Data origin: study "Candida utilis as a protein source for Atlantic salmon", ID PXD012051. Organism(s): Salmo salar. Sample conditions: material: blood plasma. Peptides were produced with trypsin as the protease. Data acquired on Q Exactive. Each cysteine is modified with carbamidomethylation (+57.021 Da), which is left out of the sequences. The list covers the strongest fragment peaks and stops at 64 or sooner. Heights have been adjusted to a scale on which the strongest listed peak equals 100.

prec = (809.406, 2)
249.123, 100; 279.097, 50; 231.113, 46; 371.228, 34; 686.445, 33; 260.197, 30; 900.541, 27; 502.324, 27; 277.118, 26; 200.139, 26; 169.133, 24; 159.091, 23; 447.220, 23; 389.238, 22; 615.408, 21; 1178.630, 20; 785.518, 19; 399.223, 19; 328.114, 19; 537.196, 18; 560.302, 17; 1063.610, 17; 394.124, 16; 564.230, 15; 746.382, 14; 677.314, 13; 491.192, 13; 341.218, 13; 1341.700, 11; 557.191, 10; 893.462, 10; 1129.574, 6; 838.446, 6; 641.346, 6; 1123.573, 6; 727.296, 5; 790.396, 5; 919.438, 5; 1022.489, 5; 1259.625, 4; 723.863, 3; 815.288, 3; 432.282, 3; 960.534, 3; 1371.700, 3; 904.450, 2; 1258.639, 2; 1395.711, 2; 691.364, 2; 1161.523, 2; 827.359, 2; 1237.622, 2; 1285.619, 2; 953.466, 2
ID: EFYDYDVALIELK (prob. 99%)
Modifications: none
Formula: C77H112N14O24
Theoretical neutral mass: 1616.7974 Da
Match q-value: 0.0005
Source protein: C3/C5 convertase (LOC106602980, A0A1S3RH23)
Protein's organism: Salmo salar
Neutral mass: 1616.797 Da
Annotated peaks:
249.123, 100 a2; 279.097, 50 YD internal; 231.113, 46 ?; 371.228, 34 y3-H2O; 686.445, 33 y6; 260.197, 30 y2; 900.541, 27 y8; 502.324, 27 y4; 277.118, 26 b2; 200.139, 26 ?; 169.133, 24 ?; 159.091, 23 ?; 447.220, 23 ?; 389.238, 22 y3; 615.408, 21 y5; 1178.630, 20 y10; 785.518, 19 y7; 399.223, 19 DVAL internal; 328.114, 19 ?; 537.196, 18 b4-H2O; 560.302, 17 ?; 1063.610, 17 y9; 394.124, 16 DYD internal; 564.230, 15 ?; 746.382, 14 ?; 677.314, 13 ?; 491.192, 13 ?; 341.218, 13 ?; 1341.700, 11 y11; 557.191, 10 YDYD internal; 893.462, 10 ?; 1129.574, 6 ?; 838.446, 6 ?; 641.346, 6 ?; 1123.573, 6 ?; 727.296, 5 ?; 790.396, 5 ?; 919.438, 5 ?; 1022.489, 5 ?; 1259.625, 4 ?; 723.863, 3 ?; 815.288, 3 b6-H2O; 432.282, 3 ?; 960.534, 3 ?; 1371.700, 3 ?; 904.450, 2 ?; 1258.639, 2 ?; 1395.711, 2 ?; 691.364, 2 ?; 1161.523, 2 ?; 827.359, 2 ?; 1237.622, 2 ?; 1285.619, 2 ?; 953.466, 2 ?